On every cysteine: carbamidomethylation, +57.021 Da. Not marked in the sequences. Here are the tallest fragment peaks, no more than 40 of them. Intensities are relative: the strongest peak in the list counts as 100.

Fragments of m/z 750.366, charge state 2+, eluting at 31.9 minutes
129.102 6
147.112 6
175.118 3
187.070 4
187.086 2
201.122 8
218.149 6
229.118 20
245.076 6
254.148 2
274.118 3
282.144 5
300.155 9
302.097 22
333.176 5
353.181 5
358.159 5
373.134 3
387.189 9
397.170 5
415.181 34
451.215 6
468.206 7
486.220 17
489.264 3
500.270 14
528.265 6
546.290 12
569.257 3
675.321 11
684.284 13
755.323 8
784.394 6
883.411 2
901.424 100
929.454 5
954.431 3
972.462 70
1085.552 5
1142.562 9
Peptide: IDEGIAPEEGGVDAK
Probability correct: 99%
Modifications: none
Elemental formula: C63H102N16O26
Theoretical neutral mass: 1498.7151 Da
Backbone bonds with an ion: 10 of 14
From protein: Zinc finger C3HC-type protein 1 (ZC3HC1, Q86WB0)
Neutral mass: 1498.717 Da
Fragment assignments: 129.102 y1-H2O | 147.112 y1 | 187.070 internal-EG | 201.122 a2 | 218.149 y2 | 229.118 b2 | 245.076 internal-DE | 282.144 internal-EGI-H2O | 300.155 internal-EGI | 302.097 internal-DEG | 333.176 y3 | 358.159 b3 | 373.134 internal-EEGG | 387.189 a4 | 397.170 b4-H2O | 415.181 b4 | 451.215 y9(2+) | 489.264 y5 | 500.270 a5 | 528.265 b5 | 546.290 y6 | 569.257 internal-PEEGGV | 883.411 y9-H2O | 901.424 y9 | 954.431 b9 | 972.462 y10 | 1085.552 y11 | 1142.562 y12

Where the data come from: Sample organism: Homo sapiens. Fragmentation method: HCD.